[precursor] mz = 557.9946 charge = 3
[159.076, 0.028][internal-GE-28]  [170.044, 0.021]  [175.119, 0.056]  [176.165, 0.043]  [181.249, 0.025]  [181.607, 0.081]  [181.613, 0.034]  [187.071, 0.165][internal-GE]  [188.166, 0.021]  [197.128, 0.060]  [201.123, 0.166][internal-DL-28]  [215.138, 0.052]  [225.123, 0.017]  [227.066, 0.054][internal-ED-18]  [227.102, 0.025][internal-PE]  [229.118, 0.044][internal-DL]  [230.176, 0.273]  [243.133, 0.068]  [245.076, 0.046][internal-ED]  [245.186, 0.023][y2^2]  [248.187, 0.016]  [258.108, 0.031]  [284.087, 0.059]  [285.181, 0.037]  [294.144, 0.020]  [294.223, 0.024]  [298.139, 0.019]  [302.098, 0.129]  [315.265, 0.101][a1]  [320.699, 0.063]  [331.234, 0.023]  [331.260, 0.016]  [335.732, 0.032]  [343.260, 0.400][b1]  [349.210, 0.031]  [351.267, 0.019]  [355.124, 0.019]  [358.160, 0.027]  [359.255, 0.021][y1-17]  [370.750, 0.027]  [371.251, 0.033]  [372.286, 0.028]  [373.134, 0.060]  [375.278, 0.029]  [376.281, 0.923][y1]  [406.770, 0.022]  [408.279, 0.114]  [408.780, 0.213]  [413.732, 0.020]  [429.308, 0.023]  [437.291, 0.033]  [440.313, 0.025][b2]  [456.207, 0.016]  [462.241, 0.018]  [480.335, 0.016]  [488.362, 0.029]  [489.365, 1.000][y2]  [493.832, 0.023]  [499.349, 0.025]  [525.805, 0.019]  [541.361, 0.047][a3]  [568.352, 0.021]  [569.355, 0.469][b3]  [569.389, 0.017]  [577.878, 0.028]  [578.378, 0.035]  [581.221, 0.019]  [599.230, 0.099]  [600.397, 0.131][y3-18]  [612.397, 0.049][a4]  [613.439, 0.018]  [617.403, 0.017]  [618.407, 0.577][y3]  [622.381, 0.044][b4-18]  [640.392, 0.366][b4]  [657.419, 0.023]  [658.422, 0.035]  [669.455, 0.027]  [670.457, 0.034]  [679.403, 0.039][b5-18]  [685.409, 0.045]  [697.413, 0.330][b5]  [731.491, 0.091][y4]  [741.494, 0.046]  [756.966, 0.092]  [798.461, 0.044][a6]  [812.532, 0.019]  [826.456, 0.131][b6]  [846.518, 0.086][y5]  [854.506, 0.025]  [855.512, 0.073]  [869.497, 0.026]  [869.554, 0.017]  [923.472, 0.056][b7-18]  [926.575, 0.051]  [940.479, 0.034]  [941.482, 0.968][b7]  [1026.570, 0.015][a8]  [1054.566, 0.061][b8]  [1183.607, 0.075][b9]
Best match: (+229.16)-LPEAGEDLELK(+229.16)
How sure: 0.99
Mods: a TMT 6/10/11-plex tag on the N-terminus and a TMT 6/10/11-plex tag on K11; Formula: C69[13C]8H128N14[15N]2O24; Theoretical neutral mass: 1670.9496 Da; Bonds covered: 10 of 10; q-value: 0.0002; Taxon: Escherichia coli; Order not fixed by the main ion series: none

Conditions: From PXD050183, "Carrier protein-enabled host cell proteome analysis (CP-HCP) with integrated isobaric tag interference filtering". Species sampled: Escherichia coli. Experimental condition: strain: DH5-alpha; material: cell lysate digest; medium: LB broth. The peptides result from digestion with trypsin. Peptides were fragmented with HCD and the spectra were recorded on Orbitrap Fusion.